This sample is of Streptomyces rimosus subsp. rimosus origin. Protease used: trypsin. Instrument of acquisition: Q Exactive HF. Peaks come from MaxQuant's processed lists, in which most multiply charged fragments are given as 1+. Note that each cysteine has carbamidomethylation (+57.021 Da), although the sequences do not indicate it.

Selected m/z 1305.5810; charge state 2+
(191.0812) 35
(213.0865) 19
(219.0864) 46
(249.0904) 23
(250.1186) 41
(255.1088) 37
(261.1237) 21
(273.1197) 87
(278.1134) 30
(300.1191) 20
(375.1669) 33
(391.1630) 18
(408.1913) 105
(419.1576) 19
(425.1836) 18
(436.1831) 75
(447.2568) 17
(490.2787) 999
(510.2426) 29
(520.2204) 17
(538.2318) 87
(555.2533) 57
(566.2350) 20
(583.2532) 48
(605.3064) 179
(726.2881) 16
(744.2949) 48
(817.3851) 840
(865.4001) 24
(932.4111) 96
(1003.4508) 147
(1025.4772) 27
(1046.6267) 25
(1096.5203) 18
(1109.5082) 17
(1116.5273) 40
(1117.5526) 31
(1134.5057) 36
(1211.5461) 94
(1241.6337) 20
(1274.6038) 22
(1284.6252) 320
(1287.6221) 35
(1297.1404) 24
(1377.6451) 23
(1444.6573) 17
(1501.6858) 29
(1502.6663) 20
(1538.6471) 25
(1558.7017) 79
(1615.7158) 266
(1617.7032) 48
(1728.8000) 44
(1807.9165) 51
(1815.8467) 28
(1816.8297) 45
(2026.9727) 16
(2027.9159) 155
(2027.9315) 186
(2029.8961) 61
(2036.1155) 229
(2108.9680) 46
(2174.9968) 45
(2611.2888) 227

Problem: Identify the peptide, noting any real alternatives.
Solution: GTNYFPN(deam)SLGGGCPALADPDDPAFR [0.90]

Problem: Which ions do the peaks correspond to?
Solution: 490.2787 is y4, 817.3851 is y7, 1284.6252 is y12, 1615.7158 is y16, 605.3064 is y5, 2027.9159 is y20, 1003.4508 is y9, 408.1913 is a4, 932.4111 is y8, 273.1197 is b3, 1558.7017 is y15, 436.1831 is b4, 583.2532 is b5, 2174.9968 is y21, 1728.8000 is y17, 250.1186 is NY-CO internal, 1116.5273 is y10, 255.1088 is b3-H2O, 278.1134 is NY internal, 1501.6858 is y14, 1815.8467 is y18, 300.1191 is PN(deam)S internal, 213.0865 is PN(deam) internal, 419.1576 is b4-NH3, 425.1836 is NYF internal, 1444.6573 is y13

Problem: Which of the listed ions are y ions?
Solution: y4, y5, y7, y8, y9, y10, y12, y13, y14, y15, y16, y17, y18, y20 and y21.

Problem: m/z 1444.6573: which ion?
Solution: That peak, m/z 1444.6573, is y13: the last 13 residues (CPALADPDDPAFR), charge 1+.